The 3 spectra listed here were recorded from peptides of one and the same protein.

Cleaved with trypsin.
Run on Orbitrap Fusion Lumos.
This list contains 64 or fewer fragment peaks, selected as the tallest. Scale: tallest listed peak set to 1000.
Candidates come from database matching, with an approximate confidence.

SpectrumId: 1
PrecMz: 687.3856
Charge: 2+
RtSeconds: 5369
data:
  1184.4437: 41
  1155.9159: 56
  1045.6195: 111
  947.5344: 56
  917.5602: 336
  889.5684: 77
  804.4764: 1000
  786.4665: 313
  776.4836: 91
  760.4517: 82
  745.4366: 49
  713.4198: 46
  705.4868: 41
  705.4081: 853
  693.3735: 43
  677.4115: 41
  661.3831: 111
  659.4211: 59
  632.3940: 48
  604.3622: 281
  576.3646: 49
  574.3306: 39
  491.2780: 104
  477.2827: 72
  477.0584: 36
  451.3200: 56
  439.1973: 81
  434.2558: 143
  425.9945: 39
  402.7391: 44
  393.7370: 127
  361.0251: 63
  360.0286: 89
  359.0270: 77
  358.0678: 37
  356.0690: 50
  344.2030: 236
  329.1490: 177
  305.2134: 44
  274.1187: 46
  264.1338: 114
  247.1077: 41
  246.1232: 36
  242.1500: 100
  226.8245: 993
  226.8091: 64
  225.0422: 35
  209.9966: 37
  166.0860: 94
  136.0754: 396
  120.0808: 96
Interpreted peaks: 804.4764 -> b5; 705.4081 -> b4; 136.0754 -> immonium Y; 917.5602 -> b6; 786.4665 -> b5-H2O; 604.3622 -> b3; 329.1490 -> y2; 434.2558 -> b1; 1045.6195 -> b7; 491.2780 -> b2; 242.1500 -> int(IQ); 120.0808 -> immonium F; 166.0860 -> y1; 776.4836 -> a5; 439.1973 -> y3-H2O; 889.5684 -> a6; 576.3646 -> a3; 305.2134 -> cleaved tag; 677.4115 -> a4
Putative IDs: {"(tmtpro)-EGLTVIQYF": "99%"}

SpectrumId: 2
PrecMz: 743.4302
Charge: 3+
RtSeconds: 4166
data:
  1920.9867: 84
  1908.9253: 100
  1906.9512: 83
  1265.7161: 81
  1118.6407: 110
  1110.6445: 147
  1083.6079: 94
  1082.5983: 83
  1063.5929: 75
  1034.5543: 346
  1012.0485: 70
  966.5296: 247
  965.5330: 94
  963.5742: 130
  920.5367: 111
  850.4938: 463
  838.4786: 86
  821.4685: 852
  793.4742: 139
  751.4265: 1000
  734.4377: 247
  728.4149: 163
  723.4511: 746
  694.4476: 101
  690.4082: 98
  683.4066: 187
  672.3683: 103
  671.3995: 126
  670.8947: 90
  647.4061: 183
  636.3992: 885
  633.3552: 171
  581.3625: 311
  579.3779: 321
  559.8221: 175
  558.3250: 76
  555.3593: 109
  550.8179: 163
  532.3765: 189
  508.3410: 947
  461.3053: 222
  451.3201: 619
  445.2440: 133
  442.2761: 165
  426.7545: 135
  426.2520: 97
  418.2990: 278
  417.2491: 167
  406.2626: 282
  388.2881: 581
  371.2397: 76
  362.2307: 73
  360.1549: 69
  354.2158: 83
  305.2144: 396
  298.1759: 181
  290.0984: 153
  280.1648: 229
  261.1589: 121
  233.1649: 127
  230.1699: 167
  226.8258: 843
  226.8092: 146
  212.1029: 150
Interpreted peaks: 751.4265 -> y5; 508.3410 -> y2; 636.3992 -> y4; 821.4685 -> b5; 451.3201 -> y1; 850.4938 -> y6; 305.2144 -> cleaved tag; 579.3779 -> y3; 734.4377 -> int(SDVK(tmtpro)); 280.1648 -> int(PTV-H2O); 532.3765 -> int(VK(tmtpro)); 647.4061 -> int(DVK(tmtpro)); 298.1759 -> int(PTV); 559.8221 -> b8^2+; 633.3552 -> b9^2+; 550.8179 -> b8-H2O^2+; 290.0984 -> b3; 1110.6445 -> y8; 793.4742 -> a5; 445.2440 -> int(PTVF); 963.5742 -> y7; 233.1649 -> int(FL-CO); 261.1589 -> int(FL); 1118.6407 -> b8; 1265.7161 -> b9; 558.3250 -> int(PTVFL)
Putative IDs: {"SSDVK(tmtpro)PTVFLVDGAGK(tmtpro)": "99%"}

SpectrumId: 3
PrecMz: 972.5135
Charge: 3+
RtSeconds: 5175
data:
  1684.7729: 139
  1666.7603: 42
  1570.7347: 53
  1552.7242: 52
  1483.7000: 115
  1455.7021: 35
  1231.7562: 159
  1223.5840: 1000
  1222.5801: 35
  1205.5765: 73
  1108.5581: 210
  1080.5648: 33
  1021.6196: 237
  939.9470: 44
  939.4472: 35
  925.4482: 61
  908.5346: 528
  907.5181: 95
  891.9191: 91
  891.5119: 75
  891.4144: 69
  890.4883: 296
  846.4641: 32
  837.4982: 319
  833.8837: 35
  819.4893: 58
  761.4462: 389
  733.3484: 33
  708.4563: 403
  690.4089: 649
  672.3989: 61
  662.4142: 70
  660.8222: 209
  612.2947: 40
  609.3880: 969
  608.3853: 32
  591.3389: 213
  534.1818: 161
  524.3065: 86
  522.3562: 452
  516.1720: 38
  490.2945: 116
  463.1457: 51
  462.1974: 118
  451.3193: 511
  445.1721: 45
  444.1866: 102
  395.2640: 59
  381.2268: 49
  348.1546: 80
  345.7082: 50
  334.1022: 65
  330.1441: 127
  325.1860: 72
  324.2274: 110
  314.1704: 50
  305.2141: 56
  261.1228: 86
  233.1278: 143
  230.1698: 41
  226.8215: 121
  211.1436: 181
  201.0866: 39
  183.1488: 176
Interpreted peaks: 1223.5840 -> b8; 609.3880 -> y3; 690.4089 -> b4; 908.5346 -> y6; 451.3193 -> y1; 522.3562 -> y2; 708.4563 -> y4; 761.4462 -> b5; 837.4982 -> y5; 890.4883 -> b6; 1021.6196 -> y7; 591.3389 -> b3; 1108.5581 -> b7; 211.1436 -> int(PI); 183.1488 -> int(PI-CO); 534.1818 -> int(AEW(diox)D); 1231.7562 -> y9; 233.1278 -> int(PY-CO); 1684.7729 -> b12; 330.1441 -> int(PYS-H2O); 462.1974 -> int(PYSN); 490.2945 -> b2; 1483.7000 -> b10; 324.2274 -> int(PII); 261.1228 -> int(PY); 524.3065 -> int(PIIAE); 348.1546 -> int(PYS); 891.5119 -> y6-NH3; 1205.5765 -> b8-H2O; 325.1860 -> int(NPI); 662.4142 -> a4; 334.1022 -> int(W(diox)D); 672.3989 -> b4-H2O; 395.2640 -> int(PIIA); 819.4893 -> y5-H2O; 305.2141 -> cleaved tag; 1570.7347 -> b11; 1552.7242 -> b11-H2O; 463.1457 -> int(EW(diox)D); 314.1704 -> int(IAE); 1666.7603 -> b12-H2O; 201.0866 -> int(AE); 1455.7021 -> a10; 1080.5648 -> a7
Putative IDs: {"(tmtpro)-GQTVAEW(diox)DPYSNPIIAEVSAK(tmtpro)": "90%"}

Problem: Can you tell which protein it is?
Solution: DNA-directed RNA polymerase subunit beta' (rpoC, Q6MJ10).

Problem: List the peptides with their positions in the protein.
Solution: EGLTVIQYF (751-759), GQTVAEWDPYSNPIIAEVSAK (1000-1020), SSDVKPTVFLVDGAGK (1052-1067).

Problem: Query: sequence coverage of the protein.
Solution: That is 46 of 1375 residues, so 3%.